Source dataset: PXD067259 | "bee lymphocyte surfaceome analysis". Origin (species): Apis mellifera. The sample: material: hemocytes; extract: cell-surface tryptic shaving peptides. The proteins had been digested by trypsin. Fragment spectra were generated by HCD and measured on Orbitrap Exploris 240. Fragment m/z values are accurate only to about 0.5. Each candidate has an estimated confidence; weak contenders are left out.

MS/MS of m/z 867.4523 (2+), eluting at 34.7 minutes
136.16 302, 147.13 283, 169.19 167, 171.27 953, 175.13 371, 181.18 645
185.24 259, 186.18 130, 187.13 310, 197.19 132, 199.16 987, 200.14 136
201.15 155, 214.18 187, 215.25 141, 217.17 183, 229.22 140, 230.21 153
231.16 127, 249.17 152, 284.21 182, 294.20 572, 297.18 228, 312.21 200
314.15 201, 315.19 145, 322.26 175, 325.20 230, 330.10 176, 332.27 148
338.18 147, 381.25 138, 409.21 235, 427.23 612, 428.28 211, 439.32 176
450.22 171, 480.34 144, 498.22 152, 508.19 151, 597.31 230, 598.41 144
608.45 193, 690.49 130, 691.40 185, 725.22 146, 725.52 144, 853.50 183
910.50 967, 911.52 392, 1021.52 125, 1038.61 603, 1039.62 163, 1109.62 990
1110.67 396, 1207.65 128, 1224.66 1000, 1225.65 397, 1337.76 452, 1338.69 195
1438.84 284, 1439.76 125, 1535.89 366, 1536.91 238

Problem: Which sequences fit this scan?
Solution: VVPTIDAQGQQFQFR (prob. 0.99)

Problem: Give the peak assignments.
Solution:
  171.27 a2
  175.13 y1
  181.18 b2-H2O
  199.16 b2
  322.26 y2
  450.22 y3
  597.31 y4
  608.45 b6-NH3
  725.52 y5
  853.50 y6
  910.50 y7
  911.52 y7 M+1
  1021.52 y8-NH3
  1038.61 y8
  1039.62 y8 M+1
  1109.62 y9
  1110.67 y9 M+1
  1207.65 y10-NH3
  1224.66 y10
  1225.65 y10 M+1
  1337.76 y11
  1338.69 y11 M+1
  1438.84 y12
  1439.76 y12 M+1
  1535.89 y13
  1536.91 y13 M+1

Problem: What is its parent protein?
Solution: Importin subunit alpha (409543, A0A7M7TEY1), residues 502 to 516.

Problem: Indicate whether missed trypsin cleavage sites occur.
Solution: No missed sites.

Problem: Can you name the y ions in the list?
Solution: y1, y2, y3, y4, y5, y6, y7, y8, y9, y10, y11, y12 and y13.